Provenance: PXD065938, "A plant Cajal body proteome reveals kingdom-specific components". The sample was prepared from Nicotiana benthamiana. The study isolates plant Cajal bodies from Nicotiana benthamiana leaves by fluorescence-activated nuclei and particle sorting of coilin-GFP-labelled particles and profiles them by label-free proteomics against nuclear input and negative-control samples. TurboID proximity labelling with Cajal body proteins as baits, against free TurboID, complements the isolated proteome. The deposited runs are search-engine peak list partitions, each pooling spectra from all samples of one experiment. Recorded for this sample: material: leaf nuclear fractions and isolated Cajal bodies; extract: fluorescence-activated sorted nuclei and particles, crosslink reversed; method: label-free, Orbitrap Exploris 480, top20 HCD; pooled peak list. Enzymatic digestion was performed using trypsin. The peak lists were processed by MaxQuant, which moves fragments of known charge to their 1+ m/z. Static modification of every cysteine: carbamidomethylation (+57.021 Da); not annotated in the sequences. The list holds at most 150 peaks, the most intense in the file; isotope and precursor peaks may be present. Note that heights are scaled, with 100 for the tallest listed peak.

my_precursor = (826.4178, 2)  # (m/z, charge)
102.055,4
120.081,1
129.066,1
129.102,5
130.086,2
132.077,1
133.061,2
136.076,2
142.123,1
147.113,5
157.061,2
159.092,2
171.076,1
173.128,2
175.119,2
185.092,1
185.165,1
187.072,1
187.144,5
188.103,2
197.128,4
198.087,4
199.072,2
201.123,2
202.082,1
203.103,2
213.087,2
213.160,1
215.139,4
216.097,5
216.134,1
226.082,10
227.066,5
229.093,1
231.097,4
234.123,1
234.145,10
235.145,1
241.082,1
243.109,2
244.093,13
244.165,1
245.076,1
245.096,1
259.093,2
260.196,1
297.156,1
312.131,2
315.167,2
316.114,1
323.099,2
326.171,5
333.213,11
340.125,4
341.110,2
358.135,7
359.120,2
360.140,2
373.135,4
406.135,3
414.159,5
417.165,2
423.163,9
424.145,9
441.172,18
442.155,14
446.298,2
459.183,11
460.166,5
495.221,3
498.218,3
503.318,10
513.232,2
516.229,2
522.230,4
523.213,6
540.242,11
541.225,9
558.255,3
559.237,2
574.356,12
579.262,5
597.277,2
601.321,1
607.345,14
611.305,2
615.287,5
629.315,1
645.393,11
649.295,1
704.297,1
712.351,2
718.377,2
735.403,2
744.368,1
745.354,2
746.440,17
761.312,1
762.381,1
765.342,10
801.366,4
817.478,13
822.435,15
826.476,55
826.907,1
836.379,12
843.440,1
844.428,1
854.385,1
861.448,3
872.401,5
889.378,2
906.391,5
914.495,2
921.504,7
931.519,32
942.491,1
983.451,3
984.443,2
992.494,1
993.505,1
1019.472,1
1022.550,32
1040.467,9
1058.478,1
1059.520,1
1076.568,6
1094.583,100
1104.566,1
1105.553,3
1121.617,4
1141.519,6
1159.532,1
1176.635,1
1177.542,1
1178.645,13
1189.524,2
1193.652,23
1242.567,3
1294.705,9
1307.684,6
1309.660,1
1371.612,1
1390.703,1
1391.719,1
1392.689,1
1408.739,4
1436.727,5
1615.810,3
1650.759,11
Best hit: (+42.01)-SNNTVYNATAAGIVSK
Match confidence: weak, 45%
Runners-up: nothing close
Labelled peaks:
mz,ion
147.113,y1
234.145,y2
333.213,y3
446.298,y4
503.318,y5
574.356,y6
645.393,y7
746.440,y8
817.478,y9
931.519,y10
1094.583,y11
1193.652,y12
1294.705,y13
1408.739,y14
244.093,b2
358.135,b3
459.183,b4
558.255,b5
906.391,b8
129.102,y1-H2O
130.086,y1-NH3
216.134,y2-H2O
914.495,y10-NH3
1076.568,y11-H2O
1176.635,y12-NH3
1391.719,y14-NH3
226.082,b2-H2O
227.066,b2-NH3
340.125,b3-H2O
341.110,b3-NH3
441.172,b4-H2O
442.155,b4-NH3
540.242,b5-H2O
541.225,b5-NH3
102.055,a1
216.097,a2
129.066,int. AG
173.128,int. TV-CO
185.165,int. IV-CO
201.123,int. TV
213.160,int. IV
229.093,int. NN
297.156,int. NTV-H2O
315.167,int. NTV
136.076,Y immonium
245.096,b2 iso1